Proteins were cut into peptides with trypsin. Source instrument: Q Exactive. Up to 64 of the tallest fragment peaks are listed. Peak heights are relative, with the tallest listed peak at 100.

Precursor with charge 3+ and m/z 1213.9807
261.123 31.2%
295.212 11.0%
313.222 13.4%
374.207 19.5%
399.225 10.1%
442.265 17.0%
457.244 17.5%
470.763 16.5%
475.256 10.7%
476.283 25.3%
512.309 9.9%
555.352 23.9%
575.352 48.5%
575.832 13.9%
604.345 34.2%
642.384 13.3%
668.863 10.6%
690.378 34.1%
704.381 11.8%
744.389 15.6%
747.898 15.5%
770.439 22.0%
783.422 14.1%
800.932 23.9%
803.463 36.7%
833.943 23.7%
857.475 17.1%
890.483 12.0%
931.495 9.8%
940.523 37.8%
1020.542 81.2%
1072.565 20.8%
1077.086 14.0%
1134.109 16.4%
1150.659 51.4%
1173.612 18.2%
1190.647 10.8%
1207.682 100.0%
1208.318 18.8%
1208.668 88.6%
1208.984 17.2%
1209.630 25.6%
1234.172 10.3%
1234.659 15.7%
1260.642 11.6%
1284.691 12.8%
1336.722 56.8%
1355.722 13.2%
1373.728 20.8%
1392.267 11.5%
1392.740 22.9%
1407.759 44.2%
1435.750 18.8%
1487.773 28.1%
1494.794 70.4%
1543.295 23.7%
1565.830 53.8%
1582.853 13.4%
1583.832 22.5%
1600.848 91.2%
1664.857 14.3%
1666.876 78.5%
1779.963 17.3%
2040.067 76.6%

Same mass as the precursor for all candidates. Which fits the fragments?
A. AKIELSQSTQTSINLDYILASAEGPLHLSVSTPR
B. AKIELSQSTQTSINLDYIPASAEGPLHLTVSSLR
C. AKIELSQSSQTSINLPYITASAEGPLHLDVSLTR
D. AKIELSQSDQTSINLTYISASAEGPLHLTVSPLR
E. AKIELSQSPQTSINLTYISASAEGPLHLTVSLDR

Result: C, AKIELSQSSQTSINLPYITASAEGPLHLDVSLTR.

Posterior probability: 0.99
Peak assignments:
| m/z | ion |
|---|---|
| 261.12 | int(PY) |
| 295.21 | b3-H2O |
| 313.22 | b3 |
| 374.21 | int(LPY) |
| 442.27 | b4 |
| 470.76 | y8²⁺ |
| 475.26 | int(PYIT) |
| 476.28 | y4 |
| 555.35 | b5 |
| 575.35 | y5 |
| 575.83 | y10²⁺ |
| 604.35 | y11²⁺ |
| 642.38 | b6 |
| 668.86 | y12²⁺ |
| 690.38 | y6 |
| 704.38 | y13²⁺ |
| 744.39 | b14²⁺ |
| 747.90 | y14²⁺ |
| 770.44 | b7 |
| 783.42 | y15²⁺ |
| 800.93 | b15²⁺ |
| 803.46 | y7 |
| 833.94 | y16²⁺ |
| 857.48 | b8 |
| 890.48 | y17²⁺ |
| 940.52 | y8 |
| 1020.54 | y19²⁺ |
| 1072.57 | b10 |
| 1077.09 | y20²⁺ |
| 1134.11 | y21²⁺ |
| 1150.66 | y10 |
| 1173.61 | b11 |
| 1190.65 | y22²⁺ |
| 1207.68 | y11 |
| 1234.17 | y23²⁺ |
| 1260.64 | b12 |
| 1284.69 | y24²⁺ |
| 1336.72 | y12 |
| 1355.72 | b13-H2O |
| 1373.73 | b13 |
| 1407.76 | y13 |
| 1435.75 | y27²⁺ |
| 1487.77 | b14 |
| 1494.79 | y14 |
| 1543.30 | y29²⁺ |
| 1565.83 | y15 |
| 1583.83 | b15-NH3 |
| 1600.85 | b15 |
| 1666.88 | y16 |
| 1779.96 | y17 |
| 2040.07 | y19 |